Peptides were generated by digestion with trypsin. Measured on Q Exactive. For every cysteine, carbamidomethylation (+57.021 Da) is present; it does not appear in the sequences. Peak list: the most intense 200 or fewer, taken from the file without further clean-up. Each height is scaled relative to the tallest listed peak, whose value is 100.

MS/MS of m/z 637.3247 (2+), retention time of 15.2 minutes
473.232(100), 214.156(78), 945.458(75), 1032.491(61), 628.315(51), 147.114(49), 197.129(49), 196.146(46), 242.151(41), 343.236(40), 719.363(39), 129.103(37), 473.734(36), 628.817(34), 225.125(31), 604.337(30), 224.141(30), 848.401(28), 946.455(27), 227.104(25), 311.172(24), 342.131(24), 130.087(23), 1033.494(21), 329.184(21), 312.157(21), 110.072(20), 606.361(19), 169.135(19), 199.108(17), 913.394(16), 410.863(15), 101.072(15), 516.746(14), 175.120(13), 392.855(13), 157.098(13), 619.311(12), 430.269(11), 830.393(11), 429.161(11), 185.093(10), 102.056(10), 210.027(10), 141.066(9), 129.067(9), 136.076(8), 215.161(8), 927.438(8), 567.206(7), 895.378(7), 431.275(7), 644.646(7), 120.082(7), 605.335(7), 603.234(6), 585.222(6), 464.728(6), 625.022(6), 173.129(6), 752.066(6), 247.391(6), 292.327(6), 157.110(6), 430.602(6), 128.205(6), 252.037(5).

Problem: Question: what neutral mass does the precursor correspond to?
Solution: It is 1272.635 Da, since (m/z − 1.00728) × 2 gives that value.

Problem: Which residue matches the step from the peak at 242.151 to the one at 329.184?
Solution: The match is serine (S): gap 87.033, residue mass 87.032.

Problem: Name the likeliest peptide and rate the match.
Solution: QLSPEDSSSPVK (99%)

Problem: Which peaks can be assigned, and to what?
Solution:
101.072 → a1
102.056 → E immonium
129.103 → y1-H2O
130.087 → y1-NH3
147.114 → y1
157.098 → internal SP-CO
169.135 → internal PV-CO
185.093 → internal SP
197.129 → internal PV
199.108 → internal PE-CO
214.156 → a2
215.161 → a2 isotope
224.141 → b2-H2O
225.125 → b2-NH3
227.104 → internal PE
242.151 → b2
311.172 → b3-H2O
312.157 → b3-NH3
329.184 → b3
342.131 → internal PED
343.236 → y3
429.161 → internal SPED
430.269 → y4
431.275 → y4 isotope
473.232 → y9++
473.734 → y9++ isotope
516.746 → y10++
603.234 → internal PEDSSS
604.337 → y6
605.335 → y6 isotope
628.315 → precursor-H2O++
628.817 → precursor-H2O++ isotope
719.363 → y7
830.393 → y8-H2O
848.401 → y8
913.394 → b9-H2O
927.438 → y9-H2O
945.458 → y9
946.455 → y9 isotope
1032.491 → y10
1033.494 → y10 isotope

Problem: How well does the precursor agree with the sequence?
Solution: The theoretical value, m/z 637.3172, yields a relative error of +11.8 ppm.

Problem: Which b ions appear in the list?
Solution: b2 and b3.